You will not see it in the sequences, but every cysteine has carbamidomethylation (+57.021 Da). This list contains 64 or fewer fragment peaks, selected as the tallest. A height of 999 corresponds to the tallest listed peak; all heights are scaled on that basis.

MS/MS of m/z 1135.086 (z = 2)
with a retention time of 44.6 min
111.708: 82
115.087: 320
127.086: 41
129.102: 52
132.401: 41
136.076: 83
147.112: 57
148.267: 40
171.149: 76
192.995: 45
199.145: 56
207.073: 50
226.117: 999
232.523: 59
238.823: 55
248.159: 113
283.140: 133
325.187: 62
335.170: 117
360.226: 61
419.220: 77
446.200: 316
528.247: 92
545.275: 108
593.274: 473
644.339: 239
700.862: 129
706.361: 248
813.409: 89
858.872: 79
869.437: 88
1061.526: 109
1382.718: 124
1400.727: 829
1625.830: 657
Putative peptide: VVYGPQPQPLENQLLSEETK (prob. 90%)
Modifications: none
Elemental formula: C101H161N25O34
Theoretical neutral mass: 2268.1638 Da
Explained intensity: 77%
Backbone bonds with an ion: 7 of 19
Protein match: Gamma-aminobutyric acid receptor subunit epsilon (GABRE, P78334)
Protein positions: 36-55
Organism: Homo sapiens
Assignments: 129.102 (y1-H2O); 136.076 (Y immonium); 147.112 (y1); 171.149 (a2); 199.145 (b2); 226.117 (internal-PQ); 248.159 (y2); 283.140 (internal-GPQ); 446.200 (internal-YGPQ); 593.274 (y5); 644.339 (b6); 700.862 (y12^2+); 706.361 (y6); 813.409 (y14^2+); 869.437 (b8); 1382.718 (y12-H2O); 1400.727 (y12); 1625.830 (y14)

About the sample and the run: Species sampled: Homo sapiens. Precursor fragmentation: HCD.